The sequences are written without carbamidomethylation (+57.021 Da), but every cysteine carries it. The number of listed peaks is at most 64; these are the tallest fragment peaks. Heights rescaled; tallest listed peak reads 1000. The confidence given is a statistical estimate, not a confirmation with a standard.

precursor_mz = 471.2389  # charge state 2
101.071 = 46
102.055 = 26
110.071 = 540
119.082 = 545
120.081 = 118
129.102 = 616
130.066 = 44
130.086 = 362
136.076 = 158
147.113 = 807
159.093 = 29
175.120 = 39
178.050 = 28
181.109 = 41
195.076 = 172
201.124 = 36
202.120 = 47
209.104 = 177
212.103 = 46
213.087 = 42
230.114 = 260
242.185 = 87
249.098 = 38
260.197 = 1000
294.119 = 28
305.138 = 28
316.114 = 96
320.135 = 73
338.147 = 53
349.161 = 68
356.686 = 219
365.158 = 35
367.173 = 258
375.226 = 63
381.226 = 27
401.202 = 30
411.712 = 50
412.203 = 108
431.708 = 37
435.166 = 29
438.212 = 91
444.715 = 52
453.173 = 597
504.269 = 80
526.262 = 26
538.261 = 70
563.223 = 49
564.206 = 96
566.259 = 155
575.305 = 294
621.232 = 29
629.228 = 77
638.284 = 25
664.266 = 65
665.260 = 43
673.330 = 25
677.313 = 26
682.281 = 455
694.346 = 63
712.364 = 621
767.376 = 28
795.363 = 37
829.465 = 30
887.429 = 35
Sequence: TQHAEDIK (prob. 99%)
Molecular formula: C39H64N12O15
Calculated monoisotopic mass: 940.4614 Da
Bonds covered: 6 of 7
Order not shown by the fragments: T1-Q2
Annotated peaks: [(147.113, "y1"), (260.197, "y2"), (375.226, "y3"), (504.269, "y4"), (575.305, "y5"), (712.364, "y6"), (356.686, "y6²⁺"), (230.114, "b2"), (367.173, "b3"), (438.212, "b4"), (682.281, "b6"), (795.363, "b7"), (129.102, "y1-H2O"), (130.086, "y1-NH3"), (242.185, "y2-H2O"), (694.346, "y6-H2O"), (411.712, "y7-H2O²⁺"), (412.203, "y7-NH3²⁺"), (212.103, "b2-H2O"), (213.087, "b2-NH3"), (349.161, "b3-H2O"), (664.266, "b6-H2O"), (665.260, "b6-NH3"), (202.120, "a2"), (181.109, "int(HA-CO)"), (209.104, "int(HA)"), (316.114, "int(AED)"), (320.135, "int(HAE-H2O)"), (338.147, "int(HAE)"), (453.173, "int(HAED)"), (101.071, "imm Q"), (102.055, "imm E"), (110.071, "imm H")]

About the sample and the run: The sample: organism: Plasmodium falciparum; strain: NF54; extract: streptavidin pull-down of biotinylated proteins; method: nanoLC-MS/MS Orbitrap Exploris 480 DDA positive mode. Cleavage enzyme: trypsin. Fragment ions were generated by HCD.